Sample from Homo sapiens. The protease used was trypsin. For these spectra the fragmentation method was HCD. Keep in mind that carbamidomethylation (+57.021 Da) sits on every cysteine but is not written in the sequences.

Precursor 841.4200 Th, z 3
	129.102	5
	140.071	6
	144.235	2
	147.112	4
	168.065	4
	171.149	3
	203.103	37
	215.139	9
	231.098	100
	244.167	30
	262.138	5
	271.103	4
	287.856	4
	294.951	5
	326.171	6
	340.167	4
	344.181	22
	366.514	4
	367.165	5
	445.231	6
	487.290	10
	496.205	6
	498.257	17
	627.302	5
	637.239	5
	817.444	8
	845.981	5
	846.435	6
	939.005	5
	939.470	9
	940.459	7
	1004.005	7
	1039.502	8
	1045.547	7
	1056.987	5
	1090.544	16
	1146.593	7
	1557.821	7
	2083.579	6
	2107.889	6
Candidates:
- TEITAEGNASTTTTVIDSKN(deam)GSVPK (90%)
Molecular formula: C104H176N28O44; Intensity explained: 71%; Backbone bonds with an ion: 10 of 24; From protein: Triadin (TRDN, Q13061); Measured neutral mass: 2521.238 Da
Annotation:
	129.102	5 = y1-H2O
	140.071	6 = unassigned
	144.235	2 = unassigned
	147.112	4 = y1
	168.065	4 = unassigned
	171.149	3 = unassigned
	203.103	37 = a2
	215.139	9 = int IT
	231.098	100 = b2
	244.167	30 = y2
	262.138	5 = unassigned
	271.103	4 = unassigned
	287.856	4 = unassigned
	294.951	5 = unassigned
	326.171	6 = b3-H2O
	340.167	4 = unassigned
	344.181	22 = b3
	366.514	4 = unassigned
	367.165	5 = unassigned
	445.231	6 = b4
	487.290	10 = y5
	496.205	6 = unassigned
	498.257	17 = b5-H2O
	627.302	5 = b6-H2O
	637.239	5 = unassigned
	817.444	8 = y8
	845.981	5 = unassigned
	846.435	6 = unassigned
	939.005	5 = unassigned
	939.470	9 = y19^2
	940.459	7 = unassigned
	1004.005	7 = y20^2
	1039.502	8 = y21^2
	1045.547	7 = y10
	1056.987	5 = unassigned
	1090.544	16 = unassigned
	1146.593	7 = y23^2
	1557.821	7 = unassigned
	2083.579	6 = unassigned
	2107.889	6 = unassigned